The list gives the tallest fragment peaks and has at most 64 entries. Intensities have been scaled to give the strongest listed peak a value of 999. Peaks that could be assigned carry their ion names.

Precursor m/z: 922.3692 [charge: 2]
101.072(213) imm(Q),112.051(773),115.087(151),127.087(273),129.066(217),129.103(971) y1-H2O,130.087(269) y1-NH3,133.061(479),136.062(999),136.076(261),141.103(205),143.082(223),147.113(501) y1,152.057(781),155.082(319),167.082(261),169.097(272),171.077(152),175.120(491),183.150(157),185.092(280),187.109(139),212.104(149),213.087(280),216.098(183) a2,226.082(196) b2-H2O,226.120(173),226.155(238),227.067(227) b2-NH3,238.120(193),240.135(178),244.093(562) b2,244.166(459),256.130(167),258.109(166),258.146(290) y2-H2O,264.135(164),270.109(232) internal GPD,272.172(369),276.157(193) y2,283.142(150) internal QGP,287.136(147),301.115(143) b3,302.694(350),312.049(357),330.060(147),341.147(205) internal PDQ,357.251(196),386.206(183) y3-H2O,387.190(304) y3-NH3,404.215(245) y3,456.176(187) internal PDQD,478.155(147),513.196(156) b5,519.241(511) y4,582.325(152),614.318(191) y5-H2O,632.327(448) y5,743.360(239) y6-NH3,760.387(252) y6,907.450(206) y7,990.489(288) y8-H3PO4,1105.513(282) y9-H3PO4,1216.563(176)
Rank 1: DQGPDQDT(ph)FQLDQEK
Estimated confidence: 0.99
Also possible: none in contention
Modified residues: phosphorylation on T8
Molecular formula: C73H111N20O34P
Precursor error: -3.8 ppm
Precursor neutral mass: 1842.724 Da
Stretches of unproven order: D1-Q2, P4-D5, Q6-T8

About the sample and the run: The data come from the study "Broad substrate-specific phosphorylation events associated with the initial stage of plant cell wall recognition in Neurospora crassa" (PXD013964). Source species: Neurospora crassa. Experimental condition: strain: FGSC 2489; genotype: wild type; medium: Vogel's salts, pre-grown on 2% sucrose; treatment: D-galacturonic acid + L-rhamnose; dose: 1 mM each; time: 2 minute; extract: IMAC phosphopeptide enrichment. The protease here was trypsin. Spectrometer: Q Exactive.